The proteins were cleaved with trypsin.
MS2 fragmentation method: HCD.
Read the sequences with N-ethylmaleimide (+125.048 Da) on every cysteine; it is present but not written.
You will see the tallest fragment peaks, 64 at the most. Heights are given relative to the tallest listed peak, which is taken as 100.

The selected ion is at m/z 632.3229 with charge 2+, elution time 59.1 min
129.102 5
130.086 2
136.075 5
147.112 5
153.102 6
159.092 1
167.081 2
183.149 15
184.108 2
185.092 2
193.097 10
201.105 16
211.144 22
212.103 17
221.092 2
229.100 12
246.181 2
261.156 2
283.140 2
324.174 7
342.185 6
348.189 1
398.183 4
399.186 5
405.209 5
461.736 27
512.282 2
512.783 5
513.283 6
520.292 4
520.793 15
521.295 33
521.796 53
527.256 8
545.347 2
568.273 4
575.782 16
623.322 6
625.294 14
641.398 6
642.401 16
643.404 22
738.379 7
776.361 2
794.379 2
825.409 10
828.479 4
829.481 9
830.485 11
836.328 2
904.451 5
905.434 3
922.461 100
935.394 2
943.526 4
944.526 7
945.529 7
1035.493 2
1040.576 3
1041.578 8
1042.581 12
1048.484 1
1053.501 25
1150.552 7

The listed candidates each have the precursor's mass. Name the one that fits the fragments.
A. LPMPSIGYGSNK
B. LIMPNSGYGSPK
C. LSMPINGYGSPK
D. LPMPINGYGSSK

LPMPSIGYGSNK, candidate A. The b and y ions that match come to 16 for A, 3 for B, 3 for C and 10 for D.

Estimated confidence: 0.99
Peaks accounted for: y1 = 147.112, y2 = 261.156, y3 = 348.189, y4 = 405.209, y5 = 568.273, y6 = 625.294, y7 = 738.379, y8 = 825.409, y9 = 922.461, y9^2 = 461.736, y10 = 1053.501, y10^2 = 527.256, y11 = 1150.552, y11^2 = 575.782, b2 = 211.144, b3 = 342.185, y1-H2O = 129.102, y1-NH3 = 130.086, y9-H2O = 904.451, y9-NH3 = 905.434, y10-H2O = 1035.493, b3-H2O = 324.174, a2 = 183.149, precursor-H2O^2 = 623.322, int(PS-H2O) = 167.081, int(PS) = 185.092, int(GY-CO) = 193.097, int(PM-CO) = 201.105, int(GY) = 221.092, int(PM) = 229.100, Y immonium = 136.075